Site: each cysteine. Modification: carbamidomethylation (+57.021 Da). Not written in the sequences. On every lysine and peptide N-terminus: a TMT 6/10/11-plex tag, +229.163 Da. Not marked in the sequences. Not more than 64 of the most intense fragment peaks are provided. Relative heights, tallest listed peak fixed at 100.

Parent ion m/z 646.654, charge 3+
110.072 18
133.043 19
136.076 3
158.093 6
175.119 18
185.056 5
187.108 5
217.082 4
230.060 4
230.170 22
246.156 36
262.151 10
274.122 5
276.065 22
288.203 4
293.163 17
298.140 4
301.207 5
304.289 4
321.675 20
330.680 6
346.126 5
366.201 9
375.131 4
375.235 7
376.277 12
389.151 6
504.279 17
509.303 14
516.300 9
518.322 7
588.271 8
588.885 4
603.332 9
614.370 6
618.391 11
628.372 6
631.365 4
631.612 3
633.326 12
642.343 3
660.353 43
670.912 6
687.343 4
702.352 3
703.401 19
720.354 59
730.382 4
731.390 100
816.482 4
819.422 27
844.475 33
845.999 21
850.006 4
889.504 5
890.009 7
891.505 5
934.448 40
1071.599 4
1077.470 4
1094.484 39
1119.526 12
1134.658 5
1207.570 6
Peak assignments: y1+ 175.119; y2+ 262.151; y3+ 375.235; y4+ 504.279; y5+ 633.326; y6+ 720.354; y7+ 819.422; y8+ 934.448; y9+ 1094.484; y10+ 1207.570; b1+ 301.207; b3+ 516.300; b4+ 603.332; b5+ 660.353; b6+ 731.390; b7+ 844.475; b9+ 1119.526; y1-NH3+ 158.093; y6-H2O+ 702.352; b5-H2O+ 642.343; a7+ 816.482; internal-VS 187.108; internal-SE 217.082; internal-LC 274.122; internal-CD 276.065; internal-SEE 346.126; internal-CDV 375.131; internal-LCD 389.151; imm C(cam) 133.043; tag ion 230.170
Matches:
* ASQSGALCDVSEELSR: 99%
PTMs: only the fixed ones | Calculated mass: 1936.9363 Da | Bonds covered: 14 of 15

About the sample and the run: The analysed material came from Rattus norvegicus. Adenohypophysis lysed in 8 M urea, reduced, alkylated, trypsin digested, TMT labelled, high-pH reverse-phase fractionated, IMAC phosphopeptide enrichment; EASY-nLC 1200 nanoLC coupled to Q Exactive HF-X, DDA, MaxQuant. Digestion was done with trypsin. These are HCD spectra.